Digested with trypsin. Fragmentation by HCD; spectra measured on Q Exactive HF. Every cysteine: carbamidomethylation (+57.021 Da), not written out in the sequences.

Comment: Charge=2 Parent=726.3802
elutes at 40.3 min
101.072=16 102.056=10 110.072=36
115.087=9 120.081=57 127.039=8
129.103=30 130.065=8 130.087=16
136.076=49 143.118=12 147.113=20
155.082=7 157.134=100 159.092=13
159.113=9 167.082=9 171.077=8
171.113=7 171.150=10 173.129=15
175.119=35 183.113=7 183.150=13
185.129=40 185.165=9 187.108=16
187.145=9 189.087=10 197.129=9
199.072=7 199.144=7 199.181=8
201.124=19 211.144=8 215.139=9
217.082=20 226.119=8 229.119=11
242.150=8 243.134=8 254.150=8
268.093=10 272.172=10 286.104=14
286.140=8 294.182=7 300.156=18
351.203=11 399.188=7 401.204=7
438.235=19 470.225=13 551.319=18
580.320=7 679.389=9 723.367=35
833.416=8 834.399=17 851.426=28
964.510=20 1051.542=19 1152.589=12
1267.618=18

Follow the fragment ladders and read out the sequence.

The precursor appears at m/z 726.3802 with charge 2+; its neutral mass is 1450.746 Da.

Reading the y ions from the C-terminus, with water plus a proton (19.018) as the start:
y1 147.113: +128.095 = K
y2 294.182: +147.069 = F
y3 351.203: +57.021 = G
y4 438.235: +87.032 = S
y5 551.319: +113.084 = L/I
y7 723.367: +172.048 = a gap, perhaps D + G
y8 851.426: +128.059 = Q
y9 964.510: +113.084 = L/I
y10 1051.542: +87.032 = S
y11 1152.589: +101.047 = T
The whole peptide (MH+) lies 299.16 above the last y ion, matching a gap, perhaps L/I + W

So far the sequence reads (299.16 Da)TSLQ(172.048 Da)LSGFK, with masses in place of the unread parts. Mass does not tell L from I, so L stands for either.

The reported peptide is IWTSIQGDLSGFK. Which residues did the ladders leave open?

The gap of 299.16 is IW, calculated 299.163.
The gap of 172.048 is GD, calculated 172.048.
The whole peptide comes to 1450.746 Da, against 1450.746 measured.

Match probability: 0.90
Assignments: 101.072 -> immonium Q, 120.081 -> immonium F, 129.103 -> y1-H2O, 130.087 -> y1-NH3, 147.113 -> y1, 159.092 -> immonium W, 286.140 -> internal-GDL, 294.182 -> y2, 351.203 -> y3, 438.235 -> y4, 551.319 -> y5, 723.367 -> y7, 833.416 -> y8-H2O, 834.399 -> y8-NH3, 851.426 -> y8, 964.510 -> y9, 1051.542 -> y10, 1152.589 -> y11